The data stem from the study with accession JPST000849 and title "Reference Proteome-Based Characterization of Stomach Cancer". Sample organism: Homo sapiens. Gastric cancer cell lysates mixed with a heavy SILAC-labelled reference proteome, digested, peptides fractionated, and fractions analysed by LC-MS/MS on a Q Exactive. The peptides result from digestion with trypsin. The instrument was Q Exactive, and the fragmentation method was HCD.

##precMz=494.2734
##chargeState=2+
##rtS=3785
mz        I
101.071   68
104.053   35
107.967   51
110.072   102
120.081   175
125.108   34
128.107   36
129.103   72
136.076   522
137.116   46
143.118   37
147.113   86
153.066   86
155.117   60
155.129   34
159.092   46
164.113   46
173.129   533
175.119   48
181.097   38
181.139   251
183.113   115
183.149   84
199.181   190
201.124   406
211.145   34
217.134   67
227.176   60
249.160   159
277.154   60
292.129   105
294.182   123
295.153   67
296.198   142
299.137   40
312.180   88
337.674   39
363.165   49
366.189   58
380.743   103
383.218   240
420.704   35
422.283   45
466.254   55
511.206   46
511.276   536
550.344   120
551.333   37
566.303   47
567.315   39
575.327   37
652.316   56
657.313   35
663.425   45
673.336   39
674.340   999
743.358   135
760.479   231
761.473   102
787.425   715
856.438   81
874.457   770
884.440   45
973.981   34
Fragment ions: [(101.071, "imm(Q)"), (104.053, "imm(M)"), (136.076, "imm(Y)"), (164.113, "y1-NH3"), (173.129, "a2"), (181.139, "y1"), (183.113, "b2-H2O"), (201.124, "b2"), (249.160, "int LY-CO"), (277.154, "int LY"), (292.129, "int YQ"), (295.153, "y2-NH3"), (296.198, "b3-H2O"), (312.180, "y2"), (337.674, "y5^2"), (363.165, "int YQA"), (366.189, "y3-NH3"), (383.218, "y3"), (511.276, "y4"), (657.313, "y5-NH3"), (674.340, "y5"), (787.425, "y6"), (856.438, "y7-H2O"), (874.457, "y7")]
Best candidate: LSLYQAMR(+6.02) - 99%
Elemental formula: C37[13C]6H72N12O12S
Intensity explained: 69%
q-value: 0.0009
From protein: Epiplakin (EPPK1, P58107)
Residues: 944-951
Organism: Homo sapiens
Precursor neutral mass: 986.532 Da
Stretches of unproven order: none